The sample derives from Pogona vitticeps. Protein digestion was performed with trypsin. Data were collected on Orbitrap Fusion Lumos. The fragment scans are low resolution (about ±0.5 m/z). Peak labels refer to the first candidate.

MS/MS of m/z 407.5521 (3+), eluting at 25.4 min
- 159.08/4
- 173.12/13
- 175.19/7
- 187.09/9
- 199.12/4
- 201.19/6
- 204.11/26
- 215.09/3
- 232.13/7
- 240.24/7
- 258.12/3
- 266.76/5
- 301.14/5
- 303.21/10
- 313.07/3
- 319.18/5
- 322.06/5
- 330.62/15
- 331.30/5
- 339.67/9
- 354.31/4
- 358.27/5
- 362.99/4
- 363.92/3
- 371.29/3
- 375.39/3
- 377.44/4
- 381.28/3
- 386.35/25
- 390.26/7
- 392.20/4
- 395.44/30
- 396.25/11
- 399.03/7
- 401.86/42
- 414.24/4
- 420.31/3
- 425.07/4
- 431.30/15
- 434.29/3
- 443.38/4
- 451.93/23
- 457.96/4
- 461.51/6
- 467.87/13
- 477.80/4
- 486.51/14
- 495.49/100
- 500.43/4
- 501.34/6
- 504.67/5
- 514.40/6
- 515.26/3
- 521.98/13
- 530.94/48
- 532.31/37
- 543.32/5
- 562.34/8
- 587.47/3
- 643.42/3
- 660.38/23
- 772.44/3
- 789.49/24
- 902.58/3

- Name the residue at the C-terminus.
  Arginine, symbol R.

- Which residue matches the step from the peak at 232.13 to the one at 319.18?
  The interval measures 87.05 and matches serine (S), residue mass 87.03.

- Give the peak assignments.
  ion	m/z
y8^2	495.49
y9^2	530.94
parent-H2O^3	401.86
y4	532.31
y6^2	395.44
a2	204.11
y6-H2O^2	386.35
y6	789.49
y7^2	451.93
y5	660.38
y5^2 or y8^3	330.62
y3	431.30
y8-H2O^2	486.51
y9-H2O^2	521.98
y2	303.21
b2	232.13
y1	175.19
b3	319.18
b3-H2O	301.14
y7	902.58

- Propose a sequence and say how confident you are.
  1) C(+57.02)ASLEKTKQR: 99%

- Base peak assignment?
  The peak at m/z 495.49 comes from y8^2, that is, the last 8 residues (SLEKTKQR), charge 2+.

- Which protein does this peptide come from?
  Myosin-3 (LOC110075072, A0ABM5FM89), residues 1450 to 1459; the same sequence is also encoded elsewhere (other genes: 6).